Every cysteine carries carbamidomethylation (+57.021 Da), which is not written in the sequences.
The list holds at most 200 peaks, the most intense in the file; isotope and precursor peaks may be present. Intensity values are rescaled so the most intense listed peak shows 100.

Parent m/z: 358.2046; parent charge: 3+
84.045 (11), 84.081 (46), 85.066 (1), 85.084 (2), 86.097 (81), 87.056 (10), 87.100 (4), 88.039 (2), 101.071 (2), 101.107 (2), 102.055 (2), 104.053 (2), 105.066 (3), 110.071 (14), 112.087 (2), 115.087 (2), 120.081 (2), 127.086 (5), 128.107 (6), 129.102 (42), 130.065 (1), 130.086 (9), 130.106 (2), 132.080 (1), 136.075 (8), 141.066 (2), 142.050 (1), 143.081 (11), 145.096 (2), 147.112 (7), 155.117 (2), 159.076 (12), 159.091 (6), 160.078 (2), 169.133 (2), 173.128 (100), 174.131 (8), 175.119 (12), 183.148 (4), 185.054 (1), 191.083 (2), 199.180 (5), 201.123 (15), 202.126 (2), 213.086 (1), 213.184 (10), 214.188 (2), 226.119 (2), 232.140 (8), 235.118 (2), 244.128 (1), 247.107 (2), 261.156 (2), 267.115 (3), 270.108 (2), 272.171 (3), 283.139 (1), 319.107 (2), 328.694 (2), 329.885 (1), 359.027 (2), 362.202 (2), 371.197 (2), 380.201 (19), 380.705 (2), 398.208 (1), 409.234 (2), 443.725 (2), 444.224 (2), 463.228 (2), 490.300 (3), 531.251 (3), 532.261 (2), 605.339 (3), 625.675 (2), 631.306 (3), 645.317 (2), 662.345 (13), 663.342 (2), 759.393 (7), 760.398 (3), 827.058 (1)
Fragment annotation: 147.112 y1 +K | 261.156 y2 +N | 362.202 y3 +T | 490.300 y4 +K | 662.345 y6 +GD | 759.393 y7 +P | 380.201 y7 2+ | 201.123 b2 +SI | 129.102 y1-H2O | 130.086 y1-NH3 | 244.128 y2-NH3 | 645.317 y6-NH3 | 371.197 y7-H2O 2+ | 173.128 a2 | 270.108 internal PGD | 84.081 immonium K-NH3 | 86.097 immonium L/I | 87.056 immonium N | 88.039 immonium D | 101.107 immonium K | 85.084 immonium K-NH3 13C | 87.100 immonium L/I 13C | 130.106 y1-H2O 13C | 174.131 a2 13C | 202.126 b2 13C | 380.705 y7 2+ 13C | 760.398 y7 13C
Peptide candidates: {"SILPGDKTNK": 0.99}
Formula: C46H81N13O16; Theoretical neutral mass: 1071.5924 Da; Precursor mass error: -0.4 ppm; Explained intensity: 67%; Bonds covered: 7 of 9; From protein: Serine/threonine-protein kinase PAK 1 (PAK1, Q13153)

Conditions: The material is from Homo sapiens. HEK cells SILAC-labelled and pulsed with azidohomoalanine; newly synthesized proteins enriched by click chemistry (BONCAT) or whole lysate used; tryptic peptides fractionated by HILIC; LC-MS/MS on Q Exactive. Conditions of this sample: material: cultured cells; fraction: HILIC fraction 13. The digesting enzyme was trypsin. Ion dissociation was performed by HCD.